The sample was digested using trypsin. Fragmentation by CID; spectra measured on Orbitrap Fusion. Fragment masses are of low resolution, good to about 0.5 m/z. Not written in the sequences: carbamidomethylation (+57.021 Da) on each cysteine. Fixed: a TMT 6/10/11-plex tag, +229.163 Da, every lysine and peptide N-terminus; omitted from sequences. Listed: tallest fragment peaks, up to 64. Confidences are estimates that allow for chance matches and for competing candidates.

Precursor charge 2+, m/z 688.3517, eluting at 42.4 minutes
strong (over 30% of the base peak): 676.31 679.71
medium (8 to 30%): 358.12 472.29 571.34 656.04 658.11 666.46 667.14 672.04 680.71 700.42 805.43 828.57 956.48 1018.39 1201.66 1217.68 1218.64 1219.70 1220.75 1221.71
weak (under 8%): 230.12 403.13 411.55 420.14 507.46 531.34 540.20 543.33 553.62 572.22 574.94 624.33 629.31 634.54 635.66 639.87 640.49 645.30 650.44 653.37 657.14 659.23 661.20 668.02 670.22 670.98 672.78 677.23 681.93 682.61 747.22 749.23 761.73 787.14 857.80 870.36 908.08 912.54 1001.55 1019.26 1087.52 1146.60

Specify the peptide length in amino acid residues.
A total of 9 residues.

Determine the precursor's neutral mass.
It comes to 1374.689 Da, via (m/z − 1.00728) × 2.

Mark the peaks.
420.14,y3
676.31,y5
805.43,y6
1018.39,y8
358.12,b1
472.29,b2
571.34,b3
700.42,b4
828.57,b5
956.48,b6
1087.52,b7
1201.66,b8
543.33,a3
679.71,p-H2O^2+
677.23,y5 13C
1019.26,y8 13C

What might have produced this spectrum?
QNVEQQMNR [99%]

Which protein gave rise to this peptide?
Beta-catenin-interacting ICAT domain-containing protein (PAPYR_5628, A0ABQ8UHH8), residues 9 to 17.

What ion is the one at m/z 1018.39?
The ion at m/z 1018.39 is y8, corresponding to the last 8 residues (NVEQQMNR), charge 1+.

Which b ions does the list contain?
b1, b2, b3, b4, b5, b6, b7 and b8.

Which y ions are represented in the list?
y3, y5, y6 and y8.